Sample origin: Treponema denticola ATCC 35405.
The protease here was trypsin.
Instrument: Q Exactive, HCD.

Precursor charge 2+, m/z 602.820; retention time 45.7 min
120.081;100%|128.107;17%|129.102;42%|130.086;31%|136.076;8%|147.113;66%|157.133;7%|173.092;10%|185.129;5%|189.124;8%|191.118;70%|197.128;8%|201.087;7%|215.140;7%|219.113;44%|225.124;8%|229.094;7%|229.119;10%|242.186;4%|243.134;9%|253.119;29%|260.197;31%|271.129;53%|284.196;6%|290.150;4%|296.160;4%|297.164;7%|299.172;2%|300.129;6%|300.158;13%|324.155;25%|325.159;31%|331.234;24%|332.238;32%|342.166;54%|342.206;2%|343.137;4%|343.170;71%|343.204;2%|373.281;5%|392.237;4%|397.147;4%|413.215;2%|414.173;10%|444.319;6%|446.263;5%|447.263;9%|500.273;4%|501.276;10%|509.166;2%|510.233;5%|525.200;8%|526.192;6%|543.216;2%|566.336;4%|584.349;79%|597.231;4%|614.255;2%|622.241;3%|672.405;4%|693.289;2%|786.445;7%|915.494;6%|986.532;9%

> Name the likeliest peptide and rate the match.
{"AFAENNNALIK": "99%"}

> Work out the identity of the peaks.
* 120.081 = imm F
* 129.102 = y1-H2O
* 130.086 = y1-NH3
* 147.113 = y1
* 191.118 = a2
* 219.113 = b2
* 242.186 = y2-H2O
* 260.197 = y2
* 290.150 = b3
* 299.172 = internal NAL
* 300.129 = internal NNA
* 343.137 = internal NNN
* 373.281 = y3
* 413.215 = internal NNAL
* 414.173 = internal NNNA
* 444.319 = y4
* 672.405 = y6
* 786.445 = y7
* 915.494 = y8
* 986.532 = y9